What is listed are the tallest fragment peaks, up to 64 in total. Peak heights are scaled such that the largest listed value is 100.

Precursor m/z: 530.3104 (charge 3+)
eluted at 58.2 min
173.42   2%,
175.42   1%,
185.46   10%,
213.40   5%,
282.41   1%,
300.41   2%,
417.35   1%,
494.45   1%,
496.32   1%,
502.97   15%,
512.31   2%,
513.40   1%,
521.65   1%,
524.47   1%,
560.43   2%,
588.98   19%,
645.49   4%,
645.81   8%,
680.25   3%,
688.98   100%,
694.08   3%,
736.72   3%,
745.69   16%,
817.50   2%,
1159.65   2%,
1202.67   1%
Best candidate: VLSIGDGIARVYGLR 0.99
Formula: C71H121N21O20
Precursor mass error: -0.2 ppm
Intensity explained: 87%
Precursor neutral mass: 1587.909 Da
Stretches of unproven order: V1-L2, G5-D6, G7-R15
Fragment matches: a2 at 185.46, b2 at 213.40, b3 at 300.41, y9^2 at 502.97, y11^2 at 588.98, y12^2 at 645.81, y13-H2O^2 at 680.25, y13^2 at 688.98, y14-H2O^2 at 736.72, y14^2 or y6-H2O at 745.69

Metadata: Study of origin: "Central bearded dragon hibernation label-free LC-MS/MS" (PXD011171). Derived from Pogona vitticeps. Tissue homogenized in RIPA buffer with protease inhibitors, trypsin digestion, nanoLC C18 60 min gradient, Orbitrap Fusion Lumos positive DDA, HCD with ion-trap MS2, label-free quantification, Mascot search. For digestion, trypsin was used. The peptides were measured on Orbitrap Fusion Lumos. Expect fragment mass errors of up to 0.5 m/z.